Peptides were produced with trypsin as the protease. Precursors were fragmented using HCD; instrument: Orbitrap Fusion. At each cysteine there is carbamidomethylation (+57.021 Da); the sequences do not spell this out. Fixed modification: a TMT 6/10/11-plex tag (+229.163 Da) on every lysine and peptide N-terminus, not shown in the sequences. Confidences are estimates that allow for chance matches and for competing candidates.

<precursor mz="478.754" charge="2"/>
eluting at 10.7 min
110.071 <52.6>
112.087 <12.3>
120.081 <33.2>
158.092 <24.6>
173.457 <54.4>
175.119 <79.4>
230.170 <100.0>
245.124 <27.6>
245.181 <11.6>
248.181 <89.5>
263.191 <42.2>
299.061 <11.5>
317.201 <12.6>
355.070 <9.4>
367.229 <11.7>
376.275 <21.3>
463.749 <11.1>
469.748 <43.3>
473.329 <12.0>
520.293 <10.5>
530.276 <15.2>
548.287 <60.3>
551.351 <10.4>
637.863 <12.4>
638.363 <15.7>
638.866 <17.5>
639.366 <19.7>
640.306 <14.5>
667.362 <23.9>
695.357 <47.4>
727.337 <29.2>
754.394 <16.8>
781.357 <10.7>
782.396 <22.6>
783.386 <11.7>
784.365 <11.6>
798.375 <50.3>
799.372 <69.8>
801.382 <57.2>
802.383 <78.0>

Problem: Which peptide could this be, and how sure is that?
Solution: SGSSFSR [very likely, 90%]

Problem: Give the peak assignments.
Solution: imm. R-NH3 112.087, imm. F 120.081, y_1-NH3 158.092, y_1 175.119, cleaved tag 230.170, y_2-NH3 245.124, b_1 317.201, prec-H2O(2+) 469.748, a_4 520.293, b_4-H2O 530.276, b_4 548.287, y_6 640.306, a_5 667.362, b_5 695.357, a_6 754.394, b_6 782.396

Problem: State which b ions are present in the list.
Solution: b1, b4, b5 and b6.